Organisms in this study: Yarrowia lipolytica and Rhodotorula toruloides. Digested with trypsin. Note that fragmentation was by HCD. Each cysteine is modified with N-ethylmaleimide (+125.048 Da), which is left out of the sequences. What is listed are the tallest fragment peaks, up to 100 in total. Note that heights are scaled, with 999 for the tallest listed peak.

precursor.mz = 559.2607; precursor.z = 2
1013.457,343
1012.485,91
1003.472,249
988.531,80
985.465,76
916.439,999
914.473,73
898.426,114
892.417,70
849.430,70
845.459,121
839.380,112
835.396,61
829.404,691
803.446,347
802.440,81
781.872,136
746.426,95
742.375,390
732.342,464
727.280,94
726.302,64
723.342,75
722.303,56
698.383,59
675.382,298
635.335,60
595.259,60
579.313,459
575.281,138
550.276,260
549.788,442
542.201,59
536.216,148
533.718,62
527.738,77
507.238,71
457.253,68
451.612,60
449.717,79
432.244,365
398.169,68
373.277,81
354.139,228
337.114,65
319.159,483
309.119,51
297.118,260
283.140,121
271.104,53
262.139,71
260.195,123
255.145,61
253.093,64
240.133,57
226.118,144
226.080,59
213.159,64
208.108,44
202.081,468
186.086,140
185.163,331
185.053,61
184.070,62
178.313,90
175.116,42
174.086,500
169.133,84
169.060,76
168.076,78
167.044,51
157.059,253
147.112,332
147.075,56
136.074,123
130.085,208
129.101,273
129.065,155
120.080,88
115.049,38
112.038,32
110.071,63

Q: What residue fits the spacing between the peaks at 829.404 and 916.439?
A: Gap: 87.035 | Match: serine (S) | Residue mass: 87.032

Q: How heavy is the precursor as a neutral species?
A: Mass (neutral) 1116.507 Da, computed as (m/z − 1.00728) × 2.

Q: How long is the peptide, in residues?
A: The peptide is 10 residues long.

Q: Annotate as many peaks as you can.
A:
y(1): 147.112
y(2): 262.139
y(3): 319.159
y(4): 432.244
y(5): 579.313
y(6): 742.375
y(7): 829.404
y(8): 916.439
y(9): 1003.472
b(2): 202.081
y(1)-H2O: 129.101
y(1)-NH3: 130.085
y(8)-H2O: 898.426
y(8)-H2O²⁺: 449.717
y(9)-H2O: 985.465
b(2)-H2O: 184.070
b(2)-NH3: 185.053
b(3)-H2O: 271.104
a(2): 174.086
internal SYF: 398.169
immonium F: 120.080
immonium Y: 136.074

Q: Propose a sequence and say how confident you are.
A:
- NSSSYFLGDK (prob. 99%)

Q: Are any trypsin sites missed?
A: There are none.

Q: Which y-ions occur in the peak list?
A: y1, y2, y3, y4, y5, y6, y7, y8 and y9.

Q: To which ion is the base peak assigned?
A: The signal at m/z 916.439 corresponds to y(8), namely the last 8 residues (SSYFLGDK), charge 1+.

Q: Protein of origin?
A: Threonine--tRNA ligase, cytoplasmic (B0I71DRAFT_12752, A0A1H6Q012, Yarrowia lipolytica), residues 299 to 308; it is shared, with other genes numbering 4.